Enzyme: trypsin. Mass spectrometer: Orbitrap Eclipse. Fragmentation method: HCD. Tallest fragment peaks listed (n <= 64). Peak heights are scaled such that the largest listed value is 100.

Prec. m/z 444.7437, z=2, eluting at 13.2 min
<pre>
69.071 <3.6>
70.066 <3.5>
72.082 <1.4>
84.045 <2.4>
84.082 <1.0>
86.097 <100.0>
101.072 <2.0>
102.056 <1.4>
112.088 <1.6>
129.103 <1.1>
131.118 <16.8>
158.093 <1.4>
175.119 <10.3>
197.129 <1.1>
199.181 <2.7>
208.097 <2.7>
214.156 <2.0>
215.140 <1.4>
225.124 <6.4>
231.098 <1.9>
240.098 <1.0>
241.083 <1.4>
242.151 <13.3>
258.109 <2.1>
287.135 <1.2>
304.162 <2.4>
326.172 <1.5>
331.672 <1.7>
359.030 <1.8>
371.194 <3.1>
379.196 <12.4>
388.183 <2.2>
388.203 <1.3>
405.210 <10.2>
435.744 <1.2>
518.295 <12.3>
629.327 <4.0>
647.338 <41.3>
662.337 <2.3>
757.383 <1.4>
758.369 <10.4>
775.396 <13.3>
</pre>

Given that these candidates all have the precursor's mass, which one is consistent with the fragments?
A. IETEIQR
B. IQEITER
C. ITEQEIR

Choice B, IQEITER.

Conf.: confident, 99%
Fragment ions:
m/z 86.097: immonium L/I
m/z 647.338: y5
m/z 775.396: y6
m/z 242.151: b2
m/z 379.196: y6-H2O(2+)
m/z 518.295: y4
m/z 758.369: y6-NH3
m/z 175.119: y1
m/z 405.210: y3
m/z 225.124: b2-NH3
m/z 629.327: y5-H2O
m/z 371.194: b3
m/z 84.045: immonium E-H2O
m/z 304.162: y2
m/z 388.183: y3-NH3
m/z 258.109: int. QE
m/z 101.072: immonium Q
m/z 214.156: a2
m/z 231.098: int. TE
m/z 112.088: immonium R-NH3
m/z 215.140: int. IT
m/z 102.056: immonium E
m/z 158.093: y1-NH3
m/z 757.383: y6-H2O
m/z 388.203: y6(2+)
m/z 287.135: y2-NH3
m/z 197.129: int. IT-H2O
m/z 240.098: int. QE-H2O